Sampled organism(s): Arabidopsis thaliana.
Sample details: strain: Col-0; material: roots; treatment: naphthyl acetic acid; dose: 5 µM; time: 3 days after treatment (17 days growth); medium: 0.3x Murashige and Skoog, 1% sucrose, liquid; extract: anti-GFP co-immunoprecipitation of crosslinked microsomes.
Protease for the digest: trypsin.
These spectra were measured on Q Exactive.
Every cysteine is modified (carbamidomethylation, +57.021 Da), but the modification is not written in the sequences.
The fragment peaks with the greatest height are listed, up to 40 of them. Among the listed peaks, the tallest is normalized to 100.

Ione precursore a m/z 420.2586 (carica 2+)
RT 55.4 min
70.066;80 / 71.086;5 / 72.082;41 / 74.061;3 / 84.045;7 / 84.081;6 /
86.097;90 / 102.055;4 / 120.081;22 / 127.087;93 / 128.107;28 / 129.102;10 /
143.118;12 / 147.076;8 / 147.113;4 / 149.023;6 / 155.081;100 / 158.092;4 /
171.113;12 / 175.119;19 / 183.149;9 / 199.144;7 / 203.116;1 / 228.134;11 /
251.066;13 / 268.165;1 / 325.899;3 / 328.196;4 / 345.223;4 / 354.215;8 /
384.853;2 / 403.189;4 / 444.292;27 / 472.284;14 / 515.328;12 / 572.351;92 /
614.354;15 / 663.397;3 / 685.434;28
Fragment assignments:
y1 +R: 175.119
y3 +IG: 345.223
y4 +V: 444.292
y5 +A: 515.328
y6 +G: 572.351
y7 +L: 685.434
b2 +GP: 155.081
b3 +L: 268.165
y1-NH3: 158.092
y3-NH3: 328.196
a2: 127.087
internal LG-CO: 143.118
internal LG: 171.113
internal GAV: 228.134
imm. P: 70.066
imm. V: 72.082
imm. L/I: 86.097
Proposed peptide: GPLGAVIGR (almost certain)
Formula: C37H66N12O10 | Monoisotopic mass: 838.5025 Da | Error: +0.2 ppm | Bond coverage: 6 of 8 | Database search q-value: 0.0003